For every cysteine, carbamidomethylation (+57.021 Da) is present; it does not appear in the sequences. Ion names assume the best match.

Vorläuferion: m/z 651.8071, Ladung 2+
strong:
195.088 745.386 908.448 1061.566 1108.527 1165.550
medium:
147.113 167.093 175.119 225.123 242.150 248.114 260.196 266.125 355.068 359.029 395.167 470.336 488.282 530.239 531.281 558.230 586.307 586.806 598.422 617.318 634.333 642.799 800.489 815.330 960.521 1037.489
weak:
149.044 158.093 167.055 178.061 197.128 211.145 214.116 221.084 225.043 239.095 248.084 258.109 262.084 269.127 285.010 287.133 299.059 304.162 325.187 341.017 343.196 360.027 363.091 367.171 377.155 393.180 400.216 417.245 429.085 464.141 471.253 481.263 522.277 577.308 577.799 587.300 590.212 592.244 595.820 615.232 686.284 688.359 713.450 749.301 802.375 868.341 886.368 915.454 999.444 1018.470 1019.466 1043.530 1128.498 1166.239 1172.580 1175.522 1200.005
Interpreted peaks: y1 175.12, y2 304.16, y3 417.25, y4 488.28, y5 617.32, y6 688.36, y7 745.39, y8 908.45, y9 1037.49, y10 1108.53, y11 1165.55, b2 195.09, b3 266.13, b4 395.17, b5 558.23, b7 686.28, b8 815.33, b9 886.37, b10 999.44, b11 1128.50, y1-NH3 158.09, y2-NH3 287.13, y3-NH3 400.22, y4-NH3 471.25, y9-H2O 1019.47, b3-H2O 248.11, b4-H2O 377.16, a2 167.09, a4 367.17, a5 530.24, precursor-H2O^2 642.80, int GAE 258.11
Peptide call: HGAEYGAEALER
Probability correct: 99%
Modified residues: none
Monoisotopic mass: 1301.6000 Da
Precursor mass error: -0.3 ppm
Share of listed intensity explained: 65%
Bond coverage: 11 of 11
Order not fixed by the main ion series: none

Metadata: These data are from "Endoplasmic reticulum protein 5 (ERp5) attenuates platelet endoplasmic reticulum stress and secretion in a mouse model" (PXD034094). Biological source: Mus musculus. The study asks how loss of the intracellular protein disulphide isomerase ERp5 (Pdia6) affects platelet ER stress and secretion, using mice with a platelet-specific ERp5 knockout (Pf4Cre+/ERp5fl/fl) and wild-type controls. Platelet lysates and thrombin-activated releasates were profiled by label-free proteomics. Recorded for this sample: genotype: wild type; material: platelet releasate; treatment: thrombin 0.5 U/ml; time: 5 min; sex: male. Enzyme: trypsin. Instrument: Q Exactive HF, HCD.